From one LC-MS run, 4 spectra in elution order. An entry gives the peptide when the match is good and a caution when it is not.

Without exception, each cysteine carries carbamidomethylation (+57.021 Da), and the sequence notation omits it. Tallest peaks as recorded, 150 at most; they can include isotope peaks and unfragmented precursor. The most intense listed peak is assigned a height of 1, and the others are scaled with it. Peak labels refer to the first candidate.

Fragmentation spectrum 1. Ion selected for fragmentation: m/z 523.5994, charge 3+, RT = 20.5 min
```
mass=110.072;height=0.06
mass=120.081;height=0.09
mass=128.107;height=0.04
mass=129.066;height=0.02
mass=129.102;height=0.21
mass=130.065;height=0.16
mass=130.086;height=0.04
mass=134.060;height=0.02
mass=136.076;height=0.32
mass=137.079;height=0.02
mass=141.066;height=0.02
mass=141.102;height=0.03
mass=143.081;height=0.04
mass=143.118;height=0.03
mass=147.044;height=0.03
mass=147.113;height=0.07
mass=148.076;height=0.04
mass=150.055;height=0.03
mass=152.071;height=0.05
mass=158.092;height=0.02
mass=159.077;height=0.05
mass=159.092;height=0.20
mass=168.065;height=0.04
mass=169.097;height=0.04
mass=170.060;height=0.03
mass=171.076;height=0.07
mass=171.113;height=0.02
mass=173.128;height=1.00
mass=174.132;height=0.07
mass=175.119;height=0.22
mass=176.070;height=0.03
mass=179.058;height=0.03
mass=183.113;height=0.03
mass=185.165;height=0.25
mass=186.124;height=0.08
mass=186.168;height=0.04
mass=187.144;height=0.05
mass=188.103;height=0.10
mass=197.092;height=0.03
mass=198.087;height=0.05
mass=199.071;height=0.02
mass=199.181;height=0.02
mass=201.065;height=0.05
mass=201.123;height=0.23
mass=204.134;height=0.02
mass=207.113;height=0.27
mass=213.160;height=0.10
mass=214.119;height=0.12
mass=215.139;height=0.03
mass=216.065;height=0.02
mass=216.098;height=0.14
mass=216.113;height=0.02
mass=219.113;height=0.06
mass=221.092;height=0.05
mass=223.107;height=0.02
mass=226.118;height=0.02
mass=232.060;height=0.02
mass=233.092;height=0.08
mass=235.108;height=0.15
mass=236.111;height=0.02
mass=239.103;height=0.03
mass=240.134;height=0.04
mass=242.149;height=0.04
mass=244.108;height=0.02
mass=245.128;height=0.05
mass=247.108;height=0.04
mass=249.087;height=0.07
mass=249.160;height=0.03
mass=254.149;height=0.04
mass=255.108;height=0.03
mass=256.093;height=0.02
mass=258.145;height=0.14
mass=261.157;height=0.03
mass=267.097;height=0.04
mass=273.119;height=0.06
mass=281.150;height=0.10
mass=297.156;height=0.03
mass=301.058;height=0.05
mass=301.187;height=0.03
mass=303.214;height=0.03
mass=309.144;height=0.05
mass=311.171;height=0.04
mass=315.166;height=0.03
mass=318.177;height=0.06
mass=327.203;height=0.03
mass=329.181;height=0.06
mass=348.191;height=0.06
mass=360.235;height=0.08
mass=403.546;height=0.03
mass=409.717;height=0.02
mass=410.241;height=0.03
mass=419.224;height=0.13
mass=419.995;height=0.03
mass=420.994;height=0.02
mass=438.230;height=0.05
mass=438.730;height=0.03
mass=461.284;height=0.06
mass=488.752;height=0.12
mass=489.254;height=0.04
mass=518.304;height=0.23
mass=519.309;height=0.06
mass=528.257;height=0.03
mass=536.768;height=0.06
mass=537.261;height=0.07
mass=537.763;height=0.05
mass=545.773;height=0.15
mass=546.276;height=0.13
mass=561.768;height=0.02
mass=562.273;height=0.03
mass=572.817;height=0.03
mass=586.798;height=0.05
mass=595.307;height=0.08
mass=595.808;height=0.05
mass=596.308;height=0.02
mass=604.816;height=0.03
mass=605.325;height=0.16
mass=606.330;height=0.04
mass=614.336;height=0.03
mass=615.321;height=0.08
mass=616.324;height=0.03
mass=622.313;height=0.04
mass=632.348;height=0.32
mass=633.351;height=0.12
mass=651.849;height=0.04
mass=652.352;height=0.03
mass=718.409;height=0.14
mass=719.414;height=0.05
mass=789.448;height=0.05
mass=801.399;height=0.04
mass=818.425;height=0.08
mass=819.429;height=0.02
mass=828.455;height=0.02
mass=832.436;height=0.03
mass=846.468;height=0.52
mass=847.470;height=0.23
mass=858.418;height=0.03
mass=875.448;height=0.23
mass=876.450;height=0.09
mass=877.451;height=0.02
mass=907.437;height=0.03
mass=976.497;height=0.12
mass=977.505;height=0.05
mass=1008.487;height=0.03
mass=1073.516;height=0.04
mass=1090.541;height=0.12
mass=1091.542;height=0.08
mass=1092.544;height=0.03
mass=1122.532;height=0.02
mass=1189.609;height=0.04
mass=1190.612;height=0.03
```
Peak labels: none made
Plausible peptides: no reliable match

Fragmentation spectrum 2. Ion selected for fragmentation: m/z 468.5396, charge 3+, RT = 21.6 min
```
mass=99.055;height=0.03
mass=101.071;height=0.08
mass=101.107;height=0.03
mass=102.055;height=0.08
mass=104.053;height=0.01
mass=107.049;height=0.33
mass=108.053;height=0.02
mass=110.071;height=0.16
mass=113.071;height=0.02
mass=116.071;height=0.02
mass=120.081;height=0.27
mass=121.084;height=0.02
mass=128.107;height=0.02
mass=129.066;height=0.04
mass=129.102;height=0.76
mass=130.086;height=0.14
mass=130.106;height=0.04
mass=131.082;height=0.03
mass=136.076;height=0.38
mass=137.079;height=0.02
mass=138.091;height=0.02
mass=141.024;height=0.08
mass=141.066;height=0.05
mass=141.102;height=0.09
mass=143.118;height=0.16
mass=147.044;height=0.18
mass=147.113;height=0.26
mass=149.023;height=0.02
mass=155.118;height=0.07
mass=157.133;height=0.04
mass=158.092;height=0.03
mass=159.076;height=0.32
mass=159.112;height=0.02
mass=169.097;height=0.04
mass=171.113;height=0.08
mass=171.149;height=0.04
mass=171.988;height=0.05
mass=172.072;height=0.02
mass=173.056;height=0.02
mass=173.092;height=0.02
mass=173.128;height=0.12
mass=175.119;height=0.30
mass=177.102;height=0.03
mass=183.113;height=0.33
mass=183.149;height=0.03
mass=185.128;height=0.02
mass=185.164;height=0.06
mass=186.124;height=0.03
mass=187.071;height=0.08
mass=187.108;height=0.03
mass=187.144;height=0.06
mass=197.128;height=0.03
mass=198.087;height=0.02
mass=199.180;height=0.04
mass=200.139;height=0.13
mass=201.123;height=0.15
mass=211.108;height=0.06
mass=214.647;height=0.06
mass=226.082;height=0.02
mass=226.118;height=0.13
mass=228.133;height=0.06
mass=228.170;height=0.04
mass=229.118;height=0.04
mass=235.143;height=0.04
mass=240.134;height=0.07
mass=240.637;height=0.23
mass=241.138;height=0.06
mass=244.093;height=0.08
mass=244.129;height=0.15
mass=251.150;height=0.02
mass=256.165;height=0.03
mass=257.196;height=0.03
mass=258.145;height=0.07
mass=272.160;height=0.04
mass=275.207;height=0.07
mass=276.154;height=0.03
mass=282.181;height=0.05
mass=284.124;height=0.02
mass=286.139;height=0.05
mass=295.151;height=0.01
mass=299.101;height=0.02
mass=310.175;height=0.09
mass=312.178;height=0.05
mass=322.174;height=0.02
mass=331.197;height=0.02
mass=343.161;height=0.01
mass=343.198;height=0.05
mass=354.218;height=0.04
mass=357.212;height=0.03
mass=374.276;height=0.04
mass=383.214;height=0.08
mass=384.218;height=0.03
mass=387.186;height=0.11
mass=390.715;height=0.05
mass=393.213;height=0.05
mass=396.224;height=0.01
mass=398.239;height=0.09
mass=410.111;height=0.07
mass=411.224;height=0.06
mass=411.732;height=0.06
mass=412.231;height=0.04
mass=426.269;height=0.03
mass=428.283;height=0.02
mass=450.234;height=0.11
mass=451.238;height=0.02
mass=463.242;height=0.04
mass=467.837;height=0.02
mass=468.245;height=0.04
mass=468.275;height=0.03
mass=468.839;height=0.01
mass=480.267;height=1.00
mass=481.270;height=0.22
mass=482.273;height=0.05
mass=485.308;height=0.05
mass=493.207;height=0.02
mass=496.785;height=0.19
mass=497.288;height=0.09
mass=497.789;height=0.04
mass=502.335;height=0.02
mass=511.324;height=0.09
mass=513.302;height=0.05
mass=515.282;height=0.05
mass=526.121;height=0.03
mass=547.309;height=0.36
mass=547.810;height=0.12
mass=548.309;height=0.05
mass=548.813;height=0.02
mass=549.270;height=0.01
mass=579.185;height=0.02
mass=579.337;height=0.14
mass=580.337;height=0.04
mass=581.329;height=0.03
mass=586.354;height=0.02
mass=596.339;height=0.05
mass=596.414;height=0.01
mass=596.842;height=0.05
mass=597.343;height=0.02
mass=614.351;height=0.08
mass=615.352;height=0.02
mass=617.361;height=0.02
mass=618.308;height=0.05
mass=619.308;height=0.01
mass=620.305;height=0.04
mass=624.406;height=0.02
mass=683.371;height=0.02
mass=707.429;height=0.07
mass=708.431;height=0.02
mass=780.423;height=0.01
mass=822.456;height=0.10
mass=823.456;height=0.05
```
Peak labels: none made
Plausible peptides: not identified

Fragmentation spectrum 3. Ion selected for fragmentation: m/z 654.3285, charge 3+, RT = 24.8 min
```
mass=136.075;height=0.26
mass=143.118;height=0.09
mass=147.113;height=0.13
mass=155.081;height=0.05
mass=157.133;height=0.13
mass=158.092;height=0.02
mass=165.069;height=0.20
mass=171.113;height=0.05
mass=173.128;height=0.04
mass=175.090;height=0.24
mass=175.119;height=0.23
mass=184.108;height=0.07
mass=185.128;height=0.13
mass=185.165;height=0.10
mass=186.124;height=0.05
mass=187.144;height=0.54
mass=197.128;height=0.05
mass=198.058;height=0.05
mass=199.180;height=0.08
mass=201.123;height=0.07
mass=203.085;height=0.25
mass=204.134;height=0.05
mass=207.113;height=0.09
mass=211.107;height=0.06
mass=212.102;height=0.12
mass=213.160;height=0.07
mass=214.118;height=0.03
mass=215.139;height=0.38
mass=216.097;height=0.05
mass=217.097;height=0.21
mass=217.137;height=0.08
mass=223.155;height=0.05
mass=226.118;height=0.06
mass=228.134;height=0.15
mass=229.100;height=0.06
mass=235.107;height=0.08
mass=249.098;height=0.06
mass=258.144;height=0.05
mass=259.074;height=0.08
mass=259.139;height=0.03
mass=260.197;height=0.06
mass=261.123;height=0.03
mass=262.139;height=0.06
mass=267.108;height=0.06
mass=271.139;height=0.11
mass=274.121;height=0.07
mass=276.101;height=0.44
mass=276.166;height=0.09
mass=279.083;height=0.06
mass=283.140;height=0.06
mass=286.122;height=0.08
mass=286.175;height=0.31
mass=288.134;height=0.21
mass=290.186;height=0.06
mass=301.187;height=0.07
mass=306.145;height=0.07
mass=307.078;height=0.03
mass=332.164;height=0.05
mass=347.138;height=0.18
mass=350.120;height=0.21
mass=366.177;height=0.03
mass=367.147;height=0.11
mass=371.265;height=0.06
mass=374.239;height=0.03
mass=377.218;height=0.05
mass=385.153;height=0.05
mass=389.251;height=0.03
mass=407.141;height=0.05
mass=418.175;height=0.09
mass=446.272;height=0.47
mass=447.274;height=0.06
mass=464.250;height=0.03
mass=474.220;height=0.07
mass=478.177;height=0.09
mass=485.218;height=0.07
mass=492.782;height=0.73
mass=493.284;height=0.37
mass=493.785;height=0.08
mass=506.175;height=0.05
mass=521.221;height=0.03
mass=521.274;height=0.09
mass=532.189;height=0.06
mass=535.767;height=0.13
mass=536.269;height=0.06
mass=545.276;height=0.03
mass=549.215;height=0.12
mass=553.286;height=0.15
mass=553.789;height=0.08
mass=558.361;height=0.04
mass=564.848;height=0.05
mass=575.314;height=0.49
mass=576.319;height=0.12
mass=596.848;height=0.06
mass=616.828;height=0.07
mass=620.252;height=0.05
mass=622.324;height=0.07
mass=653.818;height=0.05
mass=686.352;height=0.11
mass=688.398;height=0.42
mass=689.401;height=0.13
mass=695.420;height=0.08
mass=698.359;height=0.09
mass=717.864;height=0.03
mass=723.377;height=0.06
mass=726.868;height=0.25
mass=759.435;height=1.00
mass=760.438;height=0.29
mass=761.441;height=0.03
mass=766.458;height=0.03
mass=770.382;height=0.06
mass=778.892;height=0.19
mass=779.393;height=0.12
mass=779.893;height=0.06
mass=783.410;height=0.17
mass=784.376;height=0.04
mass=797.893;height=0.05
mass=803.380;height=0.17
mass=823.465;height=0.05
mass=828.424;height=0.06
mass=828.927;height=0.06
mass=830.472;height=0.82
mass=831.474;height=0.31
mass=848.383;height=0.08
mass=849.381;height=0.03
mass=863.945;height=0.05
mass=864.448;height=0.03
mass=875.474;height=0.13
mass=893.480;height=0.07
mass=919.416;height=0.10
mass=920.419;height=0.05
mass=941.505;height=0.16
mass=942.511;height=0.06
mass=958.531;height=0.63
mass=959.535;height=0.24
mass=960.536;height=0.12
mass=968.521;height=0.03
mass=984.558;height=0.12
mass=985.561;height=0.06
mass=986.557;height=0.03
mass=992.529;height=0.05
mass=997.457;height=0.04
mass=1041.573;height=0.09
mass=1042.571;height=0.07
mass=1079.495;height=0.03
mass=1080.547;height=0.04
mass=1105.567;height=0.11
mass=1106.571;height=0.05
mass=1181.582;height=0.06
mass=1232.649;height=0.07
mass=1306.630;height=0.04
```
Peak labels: y1 = 175.119, y9 = 984.558, y9^2+ = 492.782, y13^2+ = 686.352, y15^2+ = 778.892, y16^2+ = 828.424, y17^2+ = 863.945, b2 = 235.107, b3 = 306.145, y1-NH3 = 158.092, y15-NH3^2+ = 770.382, b2-H2O = 217.097, b3-H2O = 288.134, a2 = 207.113, y9^2+ isotope = 493.284, y9^2+ 2nd isotope = 493.785, y15^2+ isotope = 779.393, y15^2+ 2nd isotope = 779.893, y16^2+ isotope = 828.927, y17^2+ isotope = 864.448, y9 isotope = 985.561, y9 2nd isotope = 986.557
Plausible peptides: {"FSAVGQGTNDPGLGELSRR": "90%"}
Bonds covered: 6 of 18
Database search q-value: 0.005
Likely also present: AMM[+15.9949]QAAIEGLTR [z=2] - b2 = 203.085, y2 = 276.166, b3 = 350.120, y3 = 389.251, y4 = 446.272, b4 = 478.177, b5 = 549.215, y5 = 575.314, b6 = 620.252, y6 = 688.398, y7 = 759.435, y8 = 830.472, y9 = 958.531, y10 = 1105.567

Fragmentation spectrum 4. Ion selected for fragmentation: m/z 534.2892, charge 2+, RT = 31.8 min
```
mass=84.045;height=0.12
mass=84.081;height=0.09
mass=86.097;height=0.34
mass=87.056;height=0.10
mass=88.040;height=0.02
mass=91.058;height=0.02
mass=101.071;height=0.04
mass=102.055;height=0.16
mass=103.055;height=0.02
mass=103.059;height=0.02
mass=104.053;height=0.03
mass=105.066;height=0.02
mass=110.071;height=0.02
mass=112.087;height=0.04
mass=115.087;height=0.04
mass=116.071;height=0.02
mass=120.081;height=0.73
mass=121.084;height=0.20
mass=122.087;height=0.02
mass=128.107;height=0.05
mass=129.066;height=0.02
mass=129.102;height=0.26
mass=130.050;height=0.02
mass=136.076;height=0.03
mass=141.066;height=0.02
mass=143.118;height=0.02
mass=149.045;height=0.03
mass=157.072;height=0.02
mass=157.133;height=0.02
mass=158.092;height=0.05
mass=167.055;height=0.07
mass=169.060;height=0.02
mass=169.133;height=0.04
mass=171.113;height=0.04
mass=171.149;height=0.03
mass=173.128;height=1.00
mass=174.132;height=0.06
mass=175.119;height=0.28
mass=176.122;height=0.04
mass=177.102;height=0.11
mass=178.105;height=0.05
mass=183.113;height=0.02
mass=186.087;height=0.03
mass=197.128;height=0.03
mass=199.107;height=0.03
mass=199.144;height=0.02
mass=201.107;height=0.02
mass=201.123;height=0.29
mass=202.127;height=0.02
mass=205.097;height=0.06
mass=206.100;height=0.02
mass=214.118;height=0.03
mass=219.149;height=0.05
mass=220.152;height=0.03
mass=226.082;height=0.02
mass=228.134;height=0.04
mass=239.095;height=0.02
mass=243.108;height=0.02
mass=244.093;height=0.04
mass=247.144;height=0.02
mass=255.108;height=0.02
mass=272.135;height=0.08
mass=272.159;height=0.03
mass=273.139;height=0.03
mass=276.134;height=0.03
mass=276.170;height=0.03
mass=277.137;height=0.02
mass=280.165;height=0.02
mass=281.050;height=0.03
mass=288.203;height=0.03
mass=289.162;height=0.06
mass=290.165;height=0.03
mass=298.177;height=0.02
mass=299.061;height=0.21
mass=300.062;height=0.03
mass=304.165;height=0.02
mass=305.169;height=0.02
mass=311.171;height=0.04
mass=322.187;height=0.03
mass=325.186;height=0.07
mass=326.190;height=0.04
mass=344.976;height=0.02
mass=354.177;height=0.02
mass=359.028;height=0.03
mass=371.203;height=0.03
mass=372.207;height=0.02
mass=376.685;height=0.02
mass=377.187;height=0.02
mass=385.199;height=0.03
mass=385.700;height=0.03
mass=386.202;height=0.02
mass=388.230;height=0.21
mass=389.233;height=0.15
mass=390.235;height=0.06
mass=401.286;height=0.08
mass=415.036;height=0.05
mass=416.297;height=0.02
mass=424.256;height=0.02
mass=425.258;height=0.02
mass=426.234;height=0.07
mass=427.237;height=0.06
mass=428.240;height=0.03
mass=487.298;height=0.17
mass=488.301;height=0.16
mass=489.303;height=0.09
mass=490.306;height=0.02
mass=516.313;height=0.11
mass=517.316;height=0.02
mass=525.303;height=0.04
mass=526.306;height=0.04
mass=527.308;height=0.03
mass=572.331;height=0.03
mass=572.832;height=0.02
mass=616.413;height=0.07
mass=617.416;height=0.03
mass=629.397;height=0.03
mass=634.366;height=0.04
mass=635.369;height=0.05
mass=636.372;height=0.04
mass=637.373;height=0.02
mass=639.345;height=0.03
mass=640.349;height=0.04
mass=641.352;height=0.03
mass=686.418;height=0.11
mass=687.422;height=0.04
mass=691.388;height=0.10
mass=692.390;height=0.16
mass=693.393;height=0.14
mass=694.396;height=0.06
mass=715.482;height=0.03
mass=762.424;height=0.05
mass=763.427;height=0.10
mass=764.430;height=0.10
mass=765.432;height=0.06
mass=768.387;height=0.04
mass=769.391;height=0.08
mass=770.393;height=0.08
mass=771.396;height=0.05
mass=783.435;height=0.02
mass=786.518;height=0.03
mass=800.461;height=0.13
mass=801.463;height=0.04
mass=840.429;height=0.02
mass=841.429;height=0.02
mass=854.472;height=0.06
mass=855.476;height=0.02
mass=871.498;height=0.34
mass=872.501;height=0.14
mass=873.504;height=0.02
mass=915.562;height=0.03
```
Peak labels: none made
Plausible peptides: no peptide assigned
Seems to contain ions of: TPVQVNEAAGFVVNR [z=3] - y1 = 175.119, b2 = 199.107, y2 = 289.162, b3 = 298.177, y3 = 388.230, b4 = 426.234, y4 = 487.298, b5 = 525.303, y5 = 634.366, b6 = 639.345, y6 = 691.388, y7 = 762.424, b7 = 768.387

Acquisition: Organism(s): Roseburia intestinalis L1-82. Experimental condition: strain: L1-82; genome: PRJNA30005; medium: YCFA with 0.5% glucose; time: mid-exponential phase. Digest: trypsin. Precursors were fragmented using HCD; instrument: Q Exactive.